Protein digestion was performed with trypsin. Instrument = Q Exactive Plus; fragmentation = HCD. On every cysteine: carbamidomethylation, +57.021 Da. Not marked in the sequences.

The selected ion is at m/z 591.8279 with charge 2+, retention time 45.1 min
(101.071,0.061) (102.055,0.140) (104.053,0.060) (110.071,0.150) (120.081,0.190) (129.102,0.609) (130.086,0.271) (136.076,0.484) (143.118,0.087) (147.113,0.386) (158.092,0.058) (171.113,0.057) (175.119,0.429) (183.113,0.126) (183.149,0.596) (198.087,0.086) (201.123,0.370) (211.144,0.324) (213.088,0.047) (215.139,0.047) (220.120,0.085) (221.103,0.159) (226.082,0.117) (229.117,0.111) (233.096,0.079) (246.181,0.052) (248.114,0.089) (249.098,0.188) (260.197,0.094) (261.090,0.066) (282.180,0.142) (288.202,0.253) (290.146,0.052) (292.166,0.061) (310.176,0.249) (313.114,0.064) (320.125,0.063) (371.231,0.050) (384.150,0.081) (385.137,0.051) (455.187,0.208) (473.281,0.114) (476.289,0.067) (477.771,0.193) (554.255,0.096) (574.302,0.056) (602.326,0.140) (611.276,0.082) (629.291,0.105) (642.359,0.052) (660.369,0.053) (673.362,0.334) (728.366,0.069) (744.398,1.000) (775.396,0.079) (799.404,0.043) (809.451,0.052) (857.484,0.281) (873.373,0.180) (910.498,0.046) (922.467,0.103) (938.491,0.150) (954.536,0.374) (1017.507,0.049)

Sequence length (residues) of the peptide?
Residues: 11.

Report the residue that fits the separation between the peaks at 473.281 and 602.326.
The separation is 129.045, consistent with glutamate (E) at residue mass 129.043.

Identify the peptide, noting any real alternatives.
1) EVPLAAEQVAR (confident)

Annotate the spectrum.
imm Q: 101.071
a1: 102.055
y1-17: 158.092
y1: 175.119
a2: 201.123
b2: 229.117
int(PLA): 282.180
y4: 473.281
y9(2+): 477.771
y5: 602.326
y6: 673.362
y7: 744.398
y8: 857.484
y9: 954.536

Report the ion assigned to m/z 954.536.
The signal at m/z 954.536 is annotated y9: the last 9 residues (PLAAEQVAR), charge 1+.

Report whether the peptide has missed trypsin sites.
Missed sites: 0.